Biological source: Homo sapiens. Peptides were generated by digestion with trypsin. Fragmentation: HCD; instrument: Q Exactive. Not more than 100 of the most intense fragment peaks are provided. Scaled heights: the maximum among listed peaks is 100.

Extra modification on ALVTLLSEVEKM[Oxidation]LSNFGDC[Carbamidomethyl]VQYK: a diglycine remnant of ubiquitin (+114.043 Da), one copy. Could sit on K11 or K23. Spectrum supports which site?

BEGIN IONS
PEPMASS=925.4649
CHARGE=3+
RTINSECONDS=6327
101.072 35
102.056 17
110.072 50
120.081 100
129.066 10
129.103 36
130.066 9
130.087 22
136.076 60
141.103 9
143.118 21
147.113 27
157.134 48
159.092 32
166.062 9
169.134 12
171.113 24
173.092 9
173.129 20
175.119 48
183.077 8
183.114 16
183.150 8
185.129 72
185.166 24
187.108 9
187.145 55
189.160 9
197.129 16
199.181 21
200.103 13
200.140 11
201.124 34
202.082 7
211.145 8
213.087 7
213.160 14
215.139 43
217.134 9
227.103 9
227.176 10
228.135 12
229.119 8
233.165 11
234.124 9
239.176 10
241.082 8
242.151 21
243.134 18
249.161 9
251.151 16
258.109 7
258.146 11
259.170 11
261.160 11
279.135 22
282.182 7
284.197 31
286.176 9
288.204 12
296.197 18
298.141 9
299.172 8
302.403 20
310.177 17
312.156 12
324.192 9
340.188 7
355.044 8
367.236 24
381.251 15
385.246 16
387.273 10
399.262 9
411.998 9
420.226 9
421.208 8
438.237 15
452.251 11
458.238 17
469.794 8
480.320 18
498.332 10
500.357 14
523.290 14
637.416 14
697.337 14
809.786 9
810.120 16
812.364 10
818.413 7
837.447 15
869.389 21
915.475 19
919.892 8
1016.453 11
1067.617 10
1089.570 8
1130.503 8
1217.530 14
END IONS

On the basis of y1 at 147.113, y2 at 310.177 and y7 at 869.389, the site that fits is K11, not K23. The modification lies on K11, hence ALVTLLSEVEK[GG]M[Oxidation]LSNFGDC[Carbamidomethyl]VQYK.

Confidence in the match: 99%
Fragment assignments: 101.07 (imm. Q), 102.06 (imm. E), 120.08 (imm. F), 129.10 (y1-H2O), 130.09 (y1-NH3), 136.08 (imm. Y), 147.11 (y1), 157.13 (a2), 185.13 (b2), 284.20 (b3), 310.18 (y2), 367.24 (b4-H2O), 385.25 (b4), 420.23 (y3-H2O), 421.21 (y3-NH3), 438.24 (y3), 480.32 (b5-H2O), 498.33 (b5), 697.34 (y5), 812.36 (y6), 869.39 (y7), 1016.45 (y8), 1130.50 (y9), 1217.53 (y10)